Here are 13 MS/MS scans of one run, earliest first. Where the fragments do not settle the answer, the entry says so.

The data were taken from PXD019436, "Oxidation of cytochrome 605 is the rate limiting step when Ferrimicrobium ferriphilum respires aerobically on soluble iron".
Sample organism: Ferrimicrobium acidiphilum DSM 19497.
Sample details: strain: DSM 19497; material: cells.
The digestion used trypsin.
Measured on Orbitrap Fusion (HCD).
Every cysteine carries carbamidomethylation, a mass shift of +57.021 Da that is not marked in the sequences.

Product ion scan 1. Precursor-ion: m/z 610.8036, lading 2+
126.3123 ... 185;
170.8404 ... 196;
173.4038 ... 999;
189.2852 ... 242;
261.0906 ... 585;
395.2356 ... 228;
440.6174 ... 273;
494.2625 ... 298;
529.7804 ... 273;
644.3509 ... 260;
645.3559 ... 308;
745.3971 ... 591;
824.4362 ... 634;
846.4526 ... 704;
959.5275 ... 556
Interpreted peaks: {"y7": 644.3509, "y8 +T": 745.3971, "y9 +T": 846.4526, "y10 +L": 959.5275, "b2 +ME": 261.0906, "y7 iso1": 645.3559}
Call: MELTTANAAAAR with an M+1 precursor
Est. probability: 90%

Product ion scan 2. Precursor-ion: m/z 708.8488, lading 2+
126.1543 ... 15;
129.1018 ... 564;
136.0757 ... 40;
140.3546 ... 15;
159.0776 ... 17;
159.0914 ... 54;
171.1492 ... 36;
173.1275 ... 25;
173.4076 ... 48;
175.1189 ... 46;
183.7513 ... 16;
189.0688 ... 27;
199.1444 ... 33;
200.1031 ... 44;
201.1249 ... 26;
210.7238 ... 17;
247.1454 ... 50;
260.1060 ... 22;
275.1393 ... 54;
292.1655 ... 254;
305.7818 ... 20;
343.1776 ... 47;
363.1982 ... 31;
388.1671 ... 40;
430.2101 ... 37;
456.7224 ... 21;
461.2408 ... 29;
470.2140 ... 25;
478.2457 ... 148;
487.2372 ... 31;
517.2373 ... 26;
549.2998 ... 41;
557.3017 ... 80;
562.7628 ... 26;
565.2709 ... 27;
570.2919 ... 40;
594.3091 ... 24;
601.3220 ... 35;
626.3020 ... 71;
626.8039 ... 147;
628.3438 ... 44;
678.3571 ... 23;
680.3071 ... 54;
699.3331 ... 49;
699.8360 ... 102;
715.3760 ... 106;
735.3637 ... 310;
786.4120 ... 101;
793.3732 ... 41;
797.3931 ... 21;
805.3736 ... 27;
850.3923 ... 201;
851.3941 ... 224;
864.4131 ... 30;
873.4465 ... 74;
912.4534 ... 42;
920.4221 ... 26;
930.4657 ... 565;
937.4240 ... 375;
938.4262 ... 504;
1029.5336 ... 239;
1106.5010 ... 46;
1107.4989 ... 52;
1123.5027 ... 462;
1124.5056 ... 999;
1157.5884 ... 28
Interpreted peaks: {"y1 +R": 175.1189, "y5": 557.3017, "y6 +A": 628.3438, "y7 +S": 715.3760, "y8 +A": 786.4120, "y9 +S": 873.4465, "y10 +G": 930.4657, "y11 +V": 1029.5336, "y12 +Q": 1157.5884, "b2 +GM": 189.0688, "b3 +A": 260.1060, "b4 +Q": 388.1671, "b5 +V": 487.2372, "y10-H2O": 912.4534, "y10-H2O 2+": 456.7224, "y12-H2O 2+": 570.2919, "b5-NH3": 470.2140, "precursor-H2O 2+": 699.8360, "int(MAQV)": 430.2101}
Call: GMAQVGSASAPAVDR
Est. probability: 99%

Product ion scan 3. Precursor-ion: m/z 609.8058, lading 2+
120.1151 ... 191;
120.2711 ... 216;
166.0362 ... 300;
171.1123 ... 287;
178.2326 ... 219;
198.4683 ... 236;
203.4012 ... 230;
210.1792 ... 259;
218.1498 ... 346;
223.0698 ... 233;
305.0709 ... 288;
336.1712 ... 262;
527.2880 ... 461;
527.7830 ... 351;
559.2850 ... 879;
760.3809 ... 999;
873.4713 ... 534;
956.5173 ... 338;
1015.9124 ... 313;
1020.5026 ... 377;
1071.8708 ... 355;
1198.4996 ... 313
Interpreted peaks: {"y2 +AK": 218.1498, "y7": 760.3809, "y8 +I": 873.4713, "y9 +M(ox)": 1020.5026, "y10 2+ +P": 559.2850, "a2": 171.1123}
Call: TPM(ox)IGQDIEAK
Est. probability: 99%

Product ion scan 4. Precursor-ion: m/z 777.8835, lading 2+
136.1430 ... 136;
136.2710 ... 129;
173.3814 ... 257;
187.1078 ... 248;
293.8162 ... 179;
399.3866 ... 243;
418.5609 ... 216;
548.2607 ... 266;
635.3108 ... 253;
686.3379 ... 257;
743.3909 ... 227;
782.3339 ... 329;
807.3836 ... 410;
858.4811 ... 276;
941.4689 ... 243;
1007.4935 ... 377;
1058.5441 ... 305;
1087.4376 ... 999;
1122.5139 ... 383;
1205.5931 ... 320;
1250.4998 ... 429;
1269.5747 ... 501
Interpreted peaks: {"y7": 807.3836, "y9 +SI": 1007.4935, "y10 +N(deam)": 1122.5139, "y11 +F": 1269.5747, "b2 +SV": 187.1078, "b5 +VFN(deam)": 548.2607, "b6 +S": 635.3108, "y11-CH4SO": 1205.5931}
Call: SVVFN(deam)SINM(ox)TQAAR
Est. probability: 90%

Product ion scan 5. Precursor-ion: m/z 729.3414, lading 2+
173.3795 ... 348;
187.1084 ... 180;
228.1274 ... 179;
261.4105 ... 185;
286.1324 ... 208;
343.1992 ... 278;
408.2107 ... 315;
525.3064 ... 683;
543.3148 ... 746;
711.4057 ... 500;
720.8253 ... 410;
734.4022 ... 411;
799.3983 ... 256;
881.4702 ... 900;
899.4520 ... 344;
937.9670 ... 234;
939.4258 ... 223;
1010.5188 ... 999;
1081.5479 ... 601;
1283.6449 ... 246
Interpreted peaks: {"y4": 408.2107, "y7 +NVL": 734.4022, "y8 +F": 881.4702, "y9 +E": 1010.5188, "y10 +A": 1081.5479, "precursor-NH3 2+": 720.8253}
Call: SSDSAEFNVLSSSK
Est. probability: 90%

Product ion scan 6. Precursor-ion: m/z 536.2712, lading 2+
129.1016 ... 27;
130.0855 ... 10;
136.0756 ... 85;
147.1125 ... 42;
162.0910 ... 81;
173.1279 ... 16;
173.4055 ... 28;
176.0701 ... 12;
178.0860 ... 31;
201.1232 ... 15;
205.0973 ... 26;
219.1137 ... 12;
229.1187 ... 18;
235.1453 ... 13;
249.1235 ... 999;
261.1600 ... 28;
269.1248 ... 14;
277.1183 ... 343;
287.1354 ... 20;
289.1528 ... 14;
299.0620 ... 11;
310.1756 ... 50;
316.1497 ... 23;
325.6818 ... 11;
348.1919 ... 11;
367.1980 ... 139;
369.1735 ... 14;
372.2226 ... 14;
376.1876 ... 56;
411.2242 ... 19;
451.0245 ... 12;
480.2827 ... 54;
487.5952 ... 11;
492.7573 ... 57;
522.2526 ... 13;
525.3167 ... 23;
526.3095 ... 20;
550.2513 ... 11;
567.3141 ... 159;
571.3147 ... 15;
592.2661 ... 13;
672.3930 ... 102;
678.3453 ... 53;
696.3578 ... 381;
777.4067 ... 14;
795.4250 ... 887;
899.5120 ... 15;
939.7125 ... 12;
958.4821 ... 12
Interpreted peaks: {"y1 +K": 147.1125, "y2 +Y": 310.1756, "y3 +G": 367.1980, "y4 +I": 480.2827, "y5 +S": 567.3141, "y6 +E": 696.3578, "y7 +V": 795.4250, "y8 +Y": 958.4821, "b2 +(+26)-SY": 277.1183, "b3 +V": 376.1876, "b5 +ES": 592.2661, "y1-H2O": 129.1016, "y1-NH3": 130.0855, "y6-H2O": 678.3453, "y7-H2O": 777.4067, "a2": 249.1235, "a3": 348.1919, "int(SI-CO)": 173.1279, "int(SI)": 201.1232, "int(VE)": 229.1187, "int(VES)": 316.1497, "immonium Y": 136.0756}
Call: (+26)-SYVESIGYK
Est. probability: 75%

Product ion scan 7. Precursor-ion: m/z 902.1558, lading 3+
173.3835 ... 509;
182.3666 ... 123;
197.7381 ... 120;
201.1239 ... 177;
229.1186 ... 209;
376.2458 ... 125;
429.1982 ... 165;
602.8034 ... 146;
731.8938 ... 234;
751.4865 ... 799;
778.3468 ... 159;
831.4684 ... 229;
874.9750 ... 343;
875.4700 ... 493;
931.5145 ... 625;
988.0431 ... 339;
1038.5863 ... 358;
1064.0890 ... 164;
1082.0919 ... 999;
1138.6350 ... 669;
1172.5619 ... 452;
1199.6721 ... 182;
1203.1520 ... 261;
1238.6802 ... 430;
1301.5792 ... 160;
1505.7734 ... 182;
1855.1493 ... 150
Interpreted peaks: {"y7": 751.4865, "y7 2+": 376.2458, "y14": 1505.7734, "y15 2+ +R": 831.4684, "y16 2+ +S": 874.9750, "y17 2+ +L": 931.5145, "y18 2+ +L": 988.0431, "y19 2+ +T": 1038.5863, "y20 2+ +S": 1082.0919, "y21 2+ +L": 1138.6350, "y22 2+ +E": 1203.1520, "y23 2+ +A": 1238.6802, "b2 +VE": 229.1186, "b4 +AE": 429.1982, "b11": 1199.6721, "a2": 201.1239, "y16 2+ iso1": 875.4700}
Call: VEAELSTLLSRPAEAQ(deam)QEPPVGLIR
Est. probability: 45%
Other candidates: VEAELSTLLSRPAEAQQ(deam)EPPVGLIR (40%)

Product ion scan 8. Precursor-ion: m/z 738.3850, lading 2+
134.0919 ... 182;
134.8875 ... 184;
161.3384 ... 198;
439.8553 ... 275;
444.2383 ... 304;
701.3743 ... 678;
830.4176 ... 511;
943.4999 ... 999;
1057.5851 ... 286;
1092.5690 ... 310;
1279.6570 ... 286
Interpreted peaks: {"y5": 701.3743, "y6 +E": 830.4176, "y7 +L": 943.4999}
Call: FANSLLEPLW(ox)NR
Est. probability: 20%
Other candidates: FANSILEP(ox)LWNR (10%)

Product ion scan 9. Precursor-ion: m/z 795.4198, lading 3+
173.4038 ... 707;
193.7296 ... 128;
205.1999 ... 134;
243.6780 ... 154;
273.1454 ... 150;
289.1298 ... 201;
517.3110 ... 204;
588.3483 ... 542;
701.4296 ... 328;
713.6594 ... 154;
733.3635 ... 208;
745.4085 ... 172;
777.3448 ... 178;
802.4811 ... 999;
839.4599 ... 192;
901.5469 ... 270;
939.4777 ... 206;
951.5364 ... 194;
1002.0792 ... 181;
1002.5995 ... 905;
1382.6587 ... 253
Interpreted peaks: {"y4": 517.3110, "y5 +A": 588.3483, "y6 +L": 701.4296, "y7 +T": 802.4811, "y8 +V": 901.5469, "y9 +T": 1002.5995, "b2 +CK": 289.1298, "b8": 951.5364, "b13-H2O 2+": 733.3635}
Call: CKPPLELICDGVTVTLATQLR
Est. probability: 90%

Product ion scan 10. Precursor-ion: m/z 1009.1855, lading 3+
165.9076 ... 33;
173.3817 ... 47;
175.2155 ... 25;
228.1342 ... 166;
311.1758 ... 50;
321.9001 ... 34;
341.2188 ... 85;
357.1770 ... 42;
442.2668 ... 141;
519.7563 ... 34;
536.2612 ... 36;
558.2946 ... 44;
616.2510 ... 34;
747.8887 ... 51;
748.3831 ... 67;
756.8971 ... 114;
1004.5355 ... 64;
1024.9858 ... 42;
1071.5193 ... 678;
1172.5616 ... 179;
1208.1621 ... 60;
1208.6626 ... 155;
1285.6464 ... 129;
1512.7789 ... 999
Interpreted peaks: -
Call: not identified

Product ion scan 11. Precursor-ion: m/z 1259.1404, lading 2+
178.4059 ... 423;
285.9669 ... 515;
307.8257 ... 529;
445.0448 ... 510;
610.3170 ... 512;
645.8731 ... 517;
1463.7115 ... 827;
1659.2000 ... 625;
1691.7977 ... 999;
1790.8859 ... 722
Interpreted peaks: {"y12": 1463.7115, "y14 +DL": 1691.7977, "y15 +V": 1790.8859, "b7-H2O": 610.3170}
Call: VVGTN(deam)GVVVDLVEDLTQEEMLTR
Est. probability: 60%

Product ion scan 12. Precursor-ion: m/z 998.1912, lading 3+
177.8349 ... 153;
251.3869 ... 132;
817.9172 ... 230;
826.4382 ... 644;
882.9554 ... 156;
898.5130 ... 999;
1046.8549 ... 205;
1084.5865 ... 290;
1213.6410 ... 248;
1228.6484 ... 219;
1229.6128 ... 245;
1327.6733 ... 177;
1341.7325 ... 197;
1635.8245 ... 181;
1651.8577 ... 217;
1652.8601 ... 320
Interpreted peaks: {"y8": 898.5130, "y9 +W": 1084.5865, "y10 +Q(deam)": 1213.6410, "y11 +N": 1327.6733, "y14 +PNL": 1651.8577, "y14 2+": 826.4382, "b11": 1228.6484, "b12 +I": 1341.7325, "y14-NH3 2+": 817.9172, "y14 iso1": 1652.8601}
Call: AWFDPLNTVALIPNLNQ(deam)WPTNQLAVR
Est. probability: 55%

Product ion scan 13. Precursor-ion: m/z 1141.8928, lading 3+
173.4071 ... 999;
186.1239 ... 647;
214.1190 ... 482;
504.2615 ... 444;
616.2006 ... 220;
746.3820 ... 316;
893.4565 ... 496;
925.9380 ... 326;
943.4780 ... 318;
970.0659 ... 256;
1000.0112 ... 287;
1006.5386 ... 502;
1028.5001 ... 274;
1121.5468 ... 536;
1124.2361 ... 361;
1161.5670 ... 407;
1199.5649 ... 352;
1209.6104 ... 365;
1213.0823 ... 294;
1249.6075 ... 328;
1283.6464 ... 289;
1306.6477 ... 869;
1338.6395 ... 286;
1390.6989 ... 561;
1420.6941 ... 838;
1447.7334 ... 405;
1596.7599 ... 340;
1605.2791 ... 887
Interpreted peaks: {"y4": 504.2615, "y6 +EL": 746.3820, "y7 +F": 893.4565, "y8 +L": 1006.5386, "y9 +D": 1121.5468, "y10 +Q": 1249.6075, "y11 +G": 1306.6477, "y12 +N": 1420.6941, "y21 2+": 1209.6104, "y24 2+ +SQF": 1390.6989, "y28 2+": 1605.2791, "b2 +NV": 214.1190, "b10": 1161.5670, "y23-NH3 2+": 1338.6395, "y28-NH3 2+": 1596.7599, "a2": 186.1239}
Call: NVSNDLSQFRPLTTNDTVNGQDLFELGNWK with an M+1 precursor
Est. probability: 90%